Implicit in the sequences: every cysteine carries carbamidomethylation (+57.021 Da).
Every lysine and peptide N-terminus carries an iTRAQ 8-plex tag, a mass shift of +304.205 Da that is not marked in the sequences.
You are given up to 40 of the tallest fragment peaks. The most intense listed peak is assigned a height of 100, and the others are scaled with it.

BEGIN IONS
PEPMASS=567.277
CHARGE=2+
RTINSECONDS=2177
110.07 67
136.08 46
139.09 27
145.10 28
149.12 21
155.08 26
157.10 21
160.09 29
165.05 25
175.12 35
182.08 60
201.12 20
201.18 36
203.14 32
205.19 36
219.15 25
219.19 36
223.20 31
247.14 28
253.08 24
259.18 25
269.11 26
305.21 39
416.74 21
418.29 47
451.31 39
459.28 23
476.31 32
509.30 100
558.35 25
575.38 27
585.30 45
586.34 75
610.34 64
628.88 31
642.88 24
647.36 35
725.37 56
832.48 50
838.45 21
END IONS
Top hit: IGDGMSSY
Est. probability: 0.70
Alternative assignments: none
What each peak is: y1 = 182.08, b1 = 418.29, Imm-Y = 136.08, b4 = 647.36, y2 = 269.11

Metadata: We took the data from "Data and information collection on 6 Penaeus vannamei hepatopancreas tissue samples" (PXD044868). The analysed material came from Penaeus vannamei. Recorded for this sample: material: hepatopancreas; treatment: white spot syndrome virus infection; time: 12 h post infection. Digestion of the proteins employed trypsin. Acquisition was done on Q Exactive HF.